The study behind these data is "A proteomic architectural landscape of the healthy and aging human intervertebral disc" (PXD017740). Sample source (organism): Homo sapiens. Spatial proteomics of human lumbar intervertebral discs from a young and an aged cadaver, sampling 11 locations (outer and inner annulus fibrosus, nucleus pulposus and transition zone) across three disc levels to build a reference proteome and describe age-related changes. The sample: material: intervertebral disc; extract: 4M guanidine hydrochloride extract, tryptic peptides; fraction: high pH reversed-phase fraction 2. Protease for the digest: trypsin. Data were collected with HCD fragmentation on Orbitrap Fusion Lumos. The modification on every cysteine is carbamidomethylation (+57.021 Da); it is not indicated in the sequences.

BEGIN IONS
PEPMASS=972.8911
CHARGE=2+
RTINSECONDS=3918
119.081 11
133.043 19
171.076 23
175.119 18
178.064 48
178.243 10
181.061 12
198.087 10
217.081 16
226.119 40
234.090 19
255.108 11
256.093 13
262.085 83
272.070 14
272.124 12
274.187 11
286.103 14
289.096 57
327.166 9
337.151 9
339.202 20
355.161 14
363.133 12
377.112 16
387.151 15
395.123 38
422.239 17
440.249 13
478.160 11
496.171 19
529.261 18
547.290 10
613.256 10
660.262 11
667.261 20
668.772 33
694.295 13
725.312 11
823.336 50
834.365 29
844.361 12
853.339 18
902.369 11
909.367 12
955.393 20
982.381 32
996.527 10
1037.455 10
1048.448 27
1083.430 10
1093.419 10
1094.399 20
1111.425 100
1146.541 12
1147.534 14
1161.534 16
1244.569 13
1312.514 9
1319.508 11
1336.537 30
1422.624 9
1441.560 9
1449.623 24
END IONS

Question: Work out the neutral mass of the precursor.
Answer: Neutral mass = 2 × (m/z − 1.00728) = 1943.768 Da.

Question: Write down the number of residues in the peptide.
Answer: It has 16 residues.

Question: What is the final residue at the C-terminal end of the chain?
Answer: D = aspartate.

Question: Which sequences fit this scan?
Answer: CQPSGHWEEPQITCTD
Estimated probability: 99%

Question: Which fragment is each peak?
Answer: 395.123 (y3), 496.171 (y4), 834.365 (y7), 289.096 (b2), 667.261 (b6), 853.339 (b7), 982.381 (b8), 1111.425 (b9), 1336.537 (b11), 668.772 (b11 2+), 1449.623 (b12), 725.312 (b12 2+), 217.081 (y2-H2O), 377.112 (y3-H2O), 478.160 (y4-H2O), 272.070 (b2-NH3), 1093.419 (b9-H2O), 1094.399 (b9-NH3), 1319.508 (b11-NH3), 660.262 (b11-NH3 2+), 133.043 (a1), 1083.430 (a9), 226.119 (int. QP), 234.090 (int. TC-CO), 262.085 (int. TC), 337.151 (int. EPQ-H2O), 339.202 (int. PQI), 355.161 (int. EPQ), 363.133 (int. TCT), 440.249 (int. PQIT), 694.295 (int. PSGHWE)